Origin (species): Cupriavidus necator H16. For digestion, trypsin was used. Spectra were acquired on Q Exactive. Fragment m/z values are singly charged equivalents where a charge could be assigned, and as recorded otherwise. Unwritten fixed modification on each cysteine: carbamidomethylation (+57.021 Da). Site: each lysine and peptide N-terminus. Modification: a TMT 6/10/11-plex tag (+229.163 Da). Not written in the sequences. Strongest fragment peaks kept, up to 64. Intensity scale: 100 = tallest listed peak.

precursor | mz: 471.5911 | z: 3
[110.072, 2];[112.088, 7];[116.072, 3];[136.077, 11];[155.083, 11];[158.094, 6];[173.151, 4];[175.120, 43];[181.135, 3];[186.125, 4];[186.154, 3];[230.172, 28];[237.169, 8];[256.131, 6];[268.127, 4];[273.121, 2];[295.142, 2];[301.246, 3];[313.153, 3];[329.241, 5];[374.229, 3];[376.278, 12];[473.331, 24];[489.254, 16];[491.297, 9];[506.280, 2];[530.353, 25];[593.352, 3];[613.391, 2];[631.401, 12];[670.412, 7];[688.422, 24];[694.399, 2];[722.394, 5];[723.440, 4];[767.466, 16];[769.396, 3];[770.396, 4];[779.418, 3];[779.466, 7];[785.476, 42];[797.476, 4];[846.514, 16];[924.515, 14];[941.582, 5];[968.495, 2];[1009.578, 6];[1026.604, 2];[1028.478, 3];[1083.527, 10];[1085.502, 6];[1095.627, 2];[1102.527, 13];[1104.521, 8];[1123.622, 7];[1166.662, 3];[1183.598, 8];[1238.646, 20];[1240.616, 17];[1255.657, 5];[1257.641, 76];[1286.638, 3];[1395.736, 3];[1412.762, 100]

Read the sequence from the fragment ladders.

Precursor at m/z 471.5911 and 3+, hence neutral mass 1411.751 Da.

b ladder, read from the N-terminal end, beginning with a proton (1.007):
b2 374.229: +373.222 = a mass that would fit G + S, after taking off the terminal +229.16
b3 489.254: +115.025 = D
b4 846.514: +357.260 = K(+229.16)
b5 1009.578: +163.064 = Y
b6 1123.622: +114.044 = N
b7 1238.646: +115.024 = D
From the end of the b ladder to the whole peptide (MH+, less water): 156.10 = R

From these steps alone: [373.222]DKYNDR.

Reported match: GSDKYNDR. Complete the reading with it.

373.222 Da is [+229.1629]-GS, whose residues add up to 373.216.
Its calculated mass is 1411.746 Da, and the precursor gives 1411.751.

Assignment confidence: 98%
Ion assignments: 112.09 (imm R-NH3) | 136.08 (imm Y) | 158.09 (y1-NH3+) | 175.12 (y1+) | 230.17 (whole tag) | 273.12 (y2-NH3+) | 374.23 (b2+) | 489.25 (b3+) | 846.51 (b4+) | 924.52 (y5+) | 1009.58 (b5+) | 1095.63 (a6+) | 1123.62 (b6+) | 1238.65 (b7+) | 1412.76 (p+)